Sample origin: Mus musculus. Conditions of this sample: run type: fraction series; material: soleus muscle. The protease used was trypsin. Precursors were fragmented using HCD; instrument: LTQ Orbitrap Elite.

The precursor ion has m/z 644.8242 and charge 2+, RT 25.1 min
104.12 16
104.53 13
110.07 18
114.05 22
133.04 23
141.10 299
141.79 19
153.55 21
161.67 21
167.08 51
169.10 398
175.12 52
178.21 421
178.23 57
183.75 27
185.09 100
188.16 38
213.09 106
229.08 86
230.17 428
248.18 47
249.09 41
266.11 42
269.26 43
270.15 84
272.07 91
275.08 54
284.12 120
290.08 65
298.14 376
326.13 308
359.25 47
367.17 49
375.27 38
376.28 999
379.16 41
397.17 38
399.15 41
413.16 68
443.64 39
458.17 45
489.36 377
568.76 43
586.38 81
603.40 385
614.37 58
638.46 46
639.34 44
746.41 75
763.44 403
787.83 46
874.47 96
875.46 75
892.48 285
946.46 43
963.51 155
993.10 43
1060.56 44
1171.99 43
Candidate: (ac)-ADPAEC(cam)NIK(tmt)
ID confidence: 0.99
PTMs: acetylation on the N-terminus, carbamidomethylation on C6 and a TMT 6/10/11-plex tag on K9 | Molecular formula: C51[13C]4H90N13[15N]O19S | Precursor mass error: +0.5 ppm | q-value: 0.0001 | Taxon: Mus musculus | Order not fixed by the main ion series: none
Peak annotations: [(376.28, "y1 +K(tmt)"), (489.36, "y2 +I"), (603.40, "y3 +N"), (763.44, "y4 +C(cam)"), (892.48, "y5 +E"), (963.51, "y6 +A"), (1060.56, "y7 +P"), (114.05, "b1 +(ac)-A"), (229.08, "b2 +D"), (326.13, "b3 +P"), (397.17, "b4 +A"), (359.25, "y1-NH3"), (586.38, "y3-NH3"), (746.41, "y4-NH3"), (874.47, "y5-H2O"), (875.46, "y5-NH3"), (379.16, "b4-H2O"), (298.14, "a3"), (141.10, "PA-CO internal"), (169.10, "PA internal"), (185.09, "DP-CO internal"), (213.09, "DP internal"), (272.07, "EC(cam)-H2O internal"), (275.08, "C(cam)N internal"), (284.12, "DPA internal"), (290.08, "EC(cam) internal"), (458.17, "PAEC(cam) internal"), (133.04, "imm. C(cam)"), (230.17, "cleaved tag")]